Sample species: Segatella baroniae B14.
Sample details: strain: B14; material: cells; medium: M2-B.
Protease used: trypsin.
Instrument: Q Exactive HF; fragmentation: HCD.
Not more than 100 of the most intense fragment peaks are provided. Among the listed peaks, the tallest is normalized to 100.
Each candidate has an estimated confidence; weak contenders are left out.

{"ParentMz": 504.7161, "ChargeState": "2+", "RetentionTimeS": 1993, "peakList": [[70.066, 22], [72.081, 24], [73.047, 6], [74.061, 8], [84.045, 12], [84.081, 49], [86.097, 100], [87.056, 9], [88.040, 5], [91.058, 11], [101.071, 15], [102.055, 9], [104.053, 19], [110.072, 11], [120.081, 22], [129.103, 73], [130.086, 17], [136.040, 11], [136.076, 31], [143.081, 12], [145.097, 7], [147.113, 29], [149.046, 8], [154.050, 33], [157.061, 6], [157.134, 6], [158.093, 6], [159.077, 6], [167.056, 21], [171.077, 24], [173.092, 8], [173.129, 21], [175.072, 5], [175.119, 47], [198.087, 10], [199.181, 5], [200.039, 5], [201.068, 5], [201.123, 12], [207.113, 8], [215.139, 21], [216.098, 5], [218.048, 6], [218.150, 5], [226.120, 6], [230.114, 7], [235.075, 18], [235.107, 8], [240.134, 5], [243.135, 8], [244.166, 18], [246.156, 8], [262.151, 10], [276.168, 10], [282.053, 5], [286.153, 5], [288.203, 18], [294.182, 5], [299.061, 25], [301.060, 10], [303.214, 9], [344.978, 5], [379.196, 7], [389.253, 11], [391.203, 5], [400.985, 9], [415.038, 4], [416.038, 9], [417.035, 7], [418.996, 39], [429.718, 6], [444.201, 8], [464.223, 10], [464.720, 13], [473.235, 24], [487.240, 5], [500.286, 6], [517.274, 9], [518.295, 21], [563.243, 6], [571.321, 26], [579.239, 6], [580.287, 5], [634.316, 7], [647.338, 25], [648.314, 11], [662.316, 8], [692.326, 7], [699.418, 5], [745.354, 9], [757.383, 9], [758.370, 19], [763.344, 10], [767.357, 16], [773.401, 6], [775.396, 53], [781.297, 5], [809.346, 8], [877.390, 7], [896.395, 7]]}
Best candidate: MNDMNVER
P(correct): 90%
Modified residues: none | Monoisotopic mass: 1007.4165 Da | Mass error: +1.2 ppm | Share of listed intensity explained: 12% | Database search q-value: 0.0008 | Species: Segatella baroniae
Assignments: immonium V 72.081, immonium E-H2O 84.045, immonium N 87.056, immonium D 88.040, immonium E 102.055, immonium M 104.053, y1-NH3 158.093, y1 175.119, y2-H2O 286.153, y4 517.274, y5 648.314, y6 763.344, y7 877.390